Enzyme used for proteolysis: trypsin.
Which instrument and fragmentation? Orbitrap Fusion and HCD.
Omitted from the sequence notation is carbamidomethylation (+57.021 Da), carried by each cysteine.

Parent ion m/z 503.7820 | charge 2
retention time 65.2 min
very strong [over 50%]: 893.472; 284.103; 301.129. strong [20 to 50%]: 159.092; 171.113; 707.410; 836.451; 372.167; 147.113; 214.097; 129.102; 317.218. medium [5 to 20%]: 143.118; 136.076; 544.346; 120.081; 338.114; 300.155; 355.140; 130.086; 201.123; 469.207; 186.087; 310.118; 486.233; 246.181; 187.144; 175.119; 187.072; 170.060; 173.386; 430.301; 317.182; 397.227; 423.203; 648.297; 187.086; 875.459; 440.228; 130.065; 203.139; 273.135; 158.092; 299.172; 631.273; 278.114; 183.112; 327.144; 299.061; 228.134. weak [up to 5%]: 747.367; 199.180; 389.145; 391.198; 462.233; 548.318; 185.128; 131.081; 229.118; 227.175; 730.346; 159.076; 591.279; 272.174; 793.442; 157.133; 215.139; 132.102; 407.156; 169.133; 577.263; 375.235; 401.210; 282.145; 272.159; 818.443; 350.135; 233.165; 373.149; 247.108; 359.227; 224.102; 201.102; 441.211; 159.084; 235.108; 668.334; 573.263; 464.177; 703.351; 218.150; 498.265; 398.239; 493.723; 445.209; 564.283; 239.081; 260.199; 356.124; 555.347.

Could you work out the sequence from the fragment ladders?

The precursor m/z of 503.7820 at charge 2+ translates to a neutral mass of 1005.549 Da.

Here is the y series, read from the C-terminus and starting from water plus a proton (19.018):
y1 147.113: +128.095 = K
y2 246.181: +99.068 = V
y3 317.218: +71.037 = A
y4 430.301: +113.083 = L/I
y5 544.346: +114.045 = N
y6 707.410: +163.064 = Y
y7 836.451: +129.041 = E
y8 893.472: +57.021 = G
Last y ion to whole peptide (MH+): 113.08 = L/I

The b series goes from the N-terminus, and its starting value is a proton (1.007):
b2 171.113: +170.106 = perhaps A + V, or G + L/I (order unknown)
b3 300.155: +129.042 = E
b5 577.263: +277.108 = perhaps N + Y (order unknown)

The peptide matched here is LGEYNLAVK; its mass is calculated as 1005.549 Da. Caveat: nothing in these steps tells L from I.

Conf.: high, 99%
Fragment assignments: 147.113 -> y1; 246.181 -> y2; 317.218 -> y3; 430.301 -> y4; 544.346 -> y5; 707.410 -> y6; 836.451 -> y7; 893.472 -> y8; 171.113 -> b2; 300.155 -> b3; 577.263 -> b5; 129.102 -> y1-H2O; 130.086 -> y1-NH3; 818.443 -> y7-H2O; 875.459 -> y8-H2O; 282.145 -> b3-H2O; 445.209 -> b4-H2O; 143.118 -> a2; 272.159 -> a3; 299.172 -> int. NLA; 350.135 -> int. GEY; 389.145 -> int. EYN-H2O; 391.198 -> int. YNL; 398.239 -> int. NLAV; 407.156 -> int. EYN; 462.233 -> int. YNLA; 464.177 -> int. GEYN; 136.076 -> immonium Y